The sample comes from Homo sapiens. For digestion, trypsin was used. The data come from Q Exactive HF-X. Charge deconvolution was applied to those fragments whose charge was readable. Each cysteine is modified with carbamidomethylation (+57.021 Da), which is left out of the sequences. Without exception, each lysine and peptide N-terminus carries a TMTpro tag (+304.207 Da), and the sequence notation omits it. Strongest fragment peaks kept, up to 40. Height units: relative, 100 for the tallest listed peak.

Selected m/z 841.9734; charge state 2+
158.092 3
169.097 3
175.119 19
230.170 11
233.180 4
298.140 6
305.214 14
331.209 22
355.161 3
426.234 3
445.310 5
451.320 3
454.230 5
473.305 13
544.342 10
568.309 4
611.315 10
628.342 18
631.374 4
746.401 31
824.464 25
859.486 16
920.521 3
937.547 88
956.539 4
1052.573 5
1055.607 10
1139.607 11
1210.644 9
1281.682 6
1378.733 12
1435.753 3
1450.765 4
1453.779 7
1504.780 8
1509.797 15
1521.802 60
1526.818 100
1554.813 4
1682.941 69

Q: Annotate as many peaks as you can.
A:
158.09  y1-NH3
169.10  PA internal
175.12  y1
298.14  PAE internal
305.21  whole tag
331.21  y3
355.16  PAEG internal
445.31  a2
454.23  PAEGV internal
473.31  b2
544.34  b3
611.32  y6-NH3
628.34  y6
631.37  b4
746.40  b5
824.46  y8
859.49  b6
920.52  y9-NH3
937.55  y9
956.54  b7
1052.57  y10
1055.61  b8
1139.61  y11
1210.64  y12
1281.68  y13
1682.94  parent

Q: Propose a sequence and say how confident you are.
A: PAASDLPVPAEGVR (confident)

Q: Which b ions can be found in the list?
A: b2, b3, b4, b5, b6, b7 and b8.

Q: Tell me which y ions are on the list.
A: y1, y3, y6, y8, y9, y10, y11, y12 and y13.

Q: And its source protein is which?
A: Caldesmon (CALD1, Q05682), residues 697 to 710.